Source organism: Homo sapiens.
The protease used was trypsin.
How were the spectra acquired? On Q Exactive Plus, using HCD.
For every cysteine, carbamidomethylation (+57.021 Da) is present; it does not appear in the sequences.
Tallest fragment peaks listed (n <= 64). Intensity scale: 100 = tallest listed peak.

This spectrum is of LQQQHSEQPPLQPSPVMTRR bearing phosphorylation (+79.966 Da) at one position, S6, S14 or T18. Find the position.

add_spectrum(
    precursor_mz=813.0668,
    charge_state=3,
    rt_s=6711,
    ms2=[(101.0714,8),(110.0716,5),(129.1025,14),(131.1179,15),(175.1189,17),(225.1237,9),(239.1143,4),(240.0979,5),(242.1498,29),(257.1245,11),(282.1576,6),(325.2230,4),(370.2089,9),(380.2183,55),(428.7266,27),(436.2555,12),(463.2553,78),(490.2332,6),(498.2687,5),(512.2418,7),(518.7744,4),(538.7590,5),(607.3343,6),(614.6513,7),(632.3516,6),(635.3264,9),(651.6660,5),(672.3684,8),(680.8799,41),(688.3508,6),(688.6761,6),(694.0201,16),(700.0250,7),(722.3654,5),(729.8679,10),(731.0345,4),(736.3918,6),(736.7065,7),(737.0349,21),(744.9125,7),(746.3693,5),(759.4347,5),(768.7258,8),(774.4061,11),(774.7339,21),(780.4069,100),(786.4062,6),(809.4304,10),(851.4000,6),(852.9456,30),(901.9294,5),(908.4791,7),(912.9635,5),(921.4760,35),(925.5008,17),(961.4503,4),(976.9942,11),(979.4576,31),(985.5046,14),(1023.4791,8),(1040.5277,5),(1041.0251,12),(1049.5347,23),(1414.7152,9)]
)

Site: S14. Peptide: LQQQHSEQPPLQPS(+79.97)PVMTRR. Ion(s) y_4²⁺ at 282.1576, y_6²⁺ at 380.2183 and y_6 at 759.4347: match for S14, no match for T18. Compatible with y_12²⁺ at 729.8679, b_8 at 979.4576 and b_12 at 1414.7152: S14. Not compatible: S6.

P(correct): 99%
Fragment annotation: 101.0714 = imm. Q, 110.0716 = imm. H, 175.1189 = y_1, 225.1237 = b_2-NH3, 242.1498 = b_2, 257.1245 = int. QQ, 282.1576 = y_4²⁺, 370.2089 = b_3, 380.2183 = y_6²⁺, 436.2555 = int. QPPL, 463.2553 = y_8-H3PO4²⁺, 490.2332 = b_8²⁺, 498.2687 = b_4, 512.2418 = y_8²⁺, 538.7590 = b_9²⁺, 607.3343 = a_5, 632.3516 = y_11-H3PO4²⁺, 635.3264 = b_5, 680.8799 = y_12-H3PO4²⁺, 729.8679 = y_12²⁺, 744.9125 = y_13-H3PO4²⁺, 759.4347 = y_6, 780.4069 = precursor-H3PO4³⁺, 809.4304 = y_14-H3PO4²⁺, 851.4000 = b_7, 852.9456 = y_15-H3PO4²⁺, 901.9294 = y_15²⁺, 921.4760 = y_16-H3PO4²⁺, 925.5008 = y_8-H3PO4, 961.4503 = b_8-H2O, 979.4576 = b_8, 985.5046 = y_17-H3PO4²⁺, 1023.4791 = y_8, 1049.5347 = y_18-H3PO4²⁺, 1414.7152 = b_12